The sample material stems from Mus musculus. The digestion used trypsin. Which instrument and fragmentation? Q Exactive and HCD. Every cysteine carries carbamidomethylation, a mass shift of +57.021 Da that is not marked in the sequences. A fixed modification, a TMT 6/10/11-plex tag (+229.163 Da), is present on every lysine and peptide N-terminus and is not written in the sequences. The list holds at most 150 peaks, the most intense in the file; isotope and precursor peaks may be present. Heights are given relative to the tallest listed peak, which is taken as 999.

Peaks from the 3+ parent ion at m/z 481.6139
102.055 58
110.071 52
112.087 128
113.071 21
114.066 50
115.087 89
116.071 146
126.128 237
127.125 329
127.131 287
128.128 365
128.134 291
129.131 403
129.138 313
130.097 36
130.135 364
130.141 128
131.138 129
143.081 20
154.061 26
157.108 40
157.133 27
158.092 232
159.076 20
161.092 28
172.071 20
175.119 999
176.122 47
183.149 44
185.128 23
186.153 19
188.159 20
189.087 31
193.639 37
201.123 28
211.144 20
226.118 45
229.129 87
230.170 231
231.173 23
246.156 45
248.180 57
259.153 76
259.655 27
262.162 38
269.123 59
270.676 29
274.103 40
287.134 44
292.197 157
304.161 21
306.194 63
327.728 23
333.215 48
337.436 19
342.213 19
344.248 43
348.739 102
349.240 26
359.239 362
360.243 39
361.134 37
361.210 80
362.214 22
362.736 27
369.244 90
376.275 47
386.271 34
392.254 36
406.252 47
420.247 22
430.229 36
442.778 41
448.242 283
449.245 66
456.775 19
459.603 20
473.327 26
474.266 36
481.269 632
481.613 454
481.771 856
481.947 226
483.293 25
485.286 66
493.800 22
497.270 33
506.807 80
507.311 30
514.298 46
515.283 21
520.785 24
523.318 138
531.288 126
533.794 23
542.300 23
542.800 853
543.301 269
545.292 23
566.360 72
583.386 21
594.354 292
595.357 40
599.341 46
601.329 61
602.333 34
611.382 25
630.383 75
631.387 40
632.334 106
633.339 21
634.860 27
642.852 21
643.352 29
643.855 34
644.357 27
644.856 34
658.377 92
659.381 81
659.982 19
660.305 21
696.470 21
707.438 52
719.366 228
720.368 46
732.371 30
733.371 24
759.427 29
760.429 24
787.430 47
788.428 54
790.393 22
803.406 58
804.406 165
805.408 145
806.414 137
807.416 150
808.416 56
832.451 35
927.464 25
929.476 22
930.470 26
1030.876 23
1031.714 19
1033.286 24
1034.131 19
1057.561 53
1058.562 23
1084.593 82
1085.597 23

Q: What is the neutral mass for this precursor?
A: 1441.820 Da, from (m/z − 1.00728) × 3.

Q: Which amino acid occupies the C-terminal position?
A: Arginine (R)

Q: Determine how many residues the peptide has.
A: 12 amino acid residues.

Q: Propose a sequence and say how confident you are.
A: RPGAISTGDIAR
ID confidence: almost certain

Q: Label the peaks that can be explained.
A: imm(R-NH3) 112.09, tag reporter 126.13, tag reporter 127.13, tag reporter 127.13, tag reporter 128.13, tag reporter 128.13, tag reporter 129.13, tag reporter 129.14, tag reporter 130.14, tag reporter 130.14, tag reporter 131.14, y1-H2O 157.11, AI-CO internal 157.13, y1-NH3 158.09, TG internal 159.08, ST-CO internal 161.09, y1 175.12, y1 isotope 176.12, AI internal 185.13, ST internal 189.09, b1^2+ 193.64, IS internal 201.12, PGA internal 226.12, y2-NH3 229.13, whole tag 230.17, whole tag isotope 231.17, y2 246.16, b3-NH3^2+ 262.16, b3^2+ 270.68, TGD internal 274.10, b4^2+ 306.19, y3-NH3 342.21, y3 359.24, y3 isotope 360.24, STGD internal 361.13, b5^2+ 362.74, b1 386.27, b6^2+ 406.25, b7^2+ 456.78, y4 474.27, prec^3+ 481.61, prec^3+ isotope 481.95, b8^2+ 485.29, b3-NH3 523.32, y5 531.29, b9-H2O^2+ 533.79, b9^2+ 542.80, b9^2+ isotope 543.30, a4 583.39, b4-NH3 594.35, b4-NH3 isotope 595.36, b10^2+ 599.34, b4 611.38, y6 632.33, y6 isotope 633.34, b11^2+ 634.86, b5-NH3 707.44, y7 719.37, y7 isotope 720.37, y8 832.45, y11 1057.56, y11 isotope 1058.56, b9 1084.59, b9 isotope 1085.60

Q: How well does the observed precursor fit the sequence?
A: The expected m/z is 481.6141, making the error -0.4 ppm.

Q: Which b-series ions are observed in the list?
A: b1, b3, b4, b5, b6, b7, b8, b9, b10 and b11.

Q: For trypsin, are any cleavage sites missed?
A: No, none.